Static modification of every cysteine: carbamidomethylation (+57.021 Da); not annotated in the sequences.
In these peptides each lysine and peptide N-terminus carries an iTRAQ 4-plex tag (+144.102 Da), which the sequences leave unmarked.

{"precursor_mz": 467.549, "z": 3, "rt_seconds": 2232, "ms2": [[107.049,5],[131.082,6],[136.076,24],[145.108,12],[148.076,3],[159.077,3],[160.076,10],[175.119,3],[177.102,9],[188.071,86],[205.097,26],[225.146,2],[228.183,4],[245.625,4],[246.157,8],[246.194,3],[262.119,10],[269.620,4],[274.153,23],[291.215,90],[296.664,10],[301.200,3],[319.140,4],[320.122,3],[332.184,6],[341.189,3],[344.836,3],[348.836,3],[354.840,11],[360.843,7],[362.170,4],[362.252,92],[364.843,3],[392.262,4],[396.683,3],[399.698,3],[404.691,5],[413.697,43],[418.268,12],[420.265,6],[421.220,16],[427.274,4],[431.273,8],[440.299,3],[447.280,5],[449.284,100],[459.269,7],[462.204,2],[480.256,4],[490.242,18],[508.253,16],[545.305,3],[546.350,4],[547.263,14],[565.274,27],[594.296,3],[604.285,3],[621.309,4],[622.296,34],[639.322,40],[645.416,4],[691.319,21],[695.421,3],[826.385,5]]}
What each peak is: y1 +K 291.215, y2 +A 362.252, y3 +S 449.284, y3^2 225.146, b1 +E 274.153, b2 +F 421.220, b3 +S 508.253, b4 +G 565.274, b5 +G 622.296, y3-18 431.273, y5-98^2 341.189, b3-18 490.242, b4-18 547.263, b5-18 604.285, b6-98 691.319, a1 246.157, a3 480.256, int SA-28 131.082, int SA 159.077, immonium Y 136.076, tag ion 145.108
Proposed peptide: EFSGGS[+79.9663]YSAK 0.90 / EFSGGSY[+79.9663]SAK 0.10
The site of the modification is ambiguous.
Elemental formula: C53[13C]6H90N13[15N]2O22P; Calculated mass: 1399.6264 Da; Backbone bonds with an ion: 8 of 9; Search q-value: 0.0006; Order not shown by the fragments: S6-Y7

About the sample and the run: Sampled organism(s): Homo sapiens. Sample conditions: strain: HCT116; material: cells; extract: IMAC phosphopeptide enrichment; itraq mix: metastatic clone (116, 117) and non-metastatic parent clone (114, 115). Enzyme: trypsin. Instrument: LTQ Orbitrap Velos.